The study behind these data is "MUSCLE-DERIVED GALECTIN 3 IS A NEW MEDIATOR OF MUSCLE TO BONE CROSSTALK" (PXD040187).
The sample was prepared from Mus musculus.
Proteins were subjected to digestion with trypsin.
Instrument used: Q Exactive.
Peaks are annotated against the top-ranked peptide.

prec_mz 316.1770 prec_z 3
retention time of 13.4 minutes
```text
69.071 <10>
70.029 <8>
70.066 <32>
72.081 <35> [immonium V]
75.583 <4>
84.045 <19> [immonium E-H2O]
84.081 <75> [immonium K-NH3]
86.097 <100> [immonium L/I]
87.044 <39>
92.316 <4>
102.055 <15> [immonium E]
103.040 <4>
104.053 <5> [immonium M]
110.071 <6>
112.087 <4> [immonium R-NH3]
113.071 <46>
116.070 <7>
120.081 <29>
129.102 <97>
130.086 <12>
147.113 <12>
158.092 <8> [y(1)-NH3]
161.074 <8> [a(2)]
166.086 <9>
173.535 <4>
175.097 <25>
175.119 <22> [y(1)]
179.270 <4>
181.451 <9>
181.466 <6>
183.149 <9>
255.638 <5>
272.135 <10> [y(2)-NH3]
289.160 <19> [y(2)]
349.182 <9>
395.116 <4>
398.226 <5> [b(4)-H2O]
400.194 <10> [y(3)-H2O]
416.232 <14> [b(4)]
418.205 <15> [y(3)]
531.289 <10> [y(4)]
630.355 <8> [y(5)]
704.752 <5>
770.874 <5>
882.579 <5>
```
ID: GMKVIENR
How sure: very high, 99%
Could also be: none
PTMs: none; Formula: C39H71N13O12S; Calculated monoisotopic mass: 945.5066 Da; Precursor mass error: +2.7 ppm; Cleavages seen: 5 of 7; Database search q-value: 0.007; Precursor neutral mass: 945.509 Da; Residues whose order the peaks leave open: G1-K3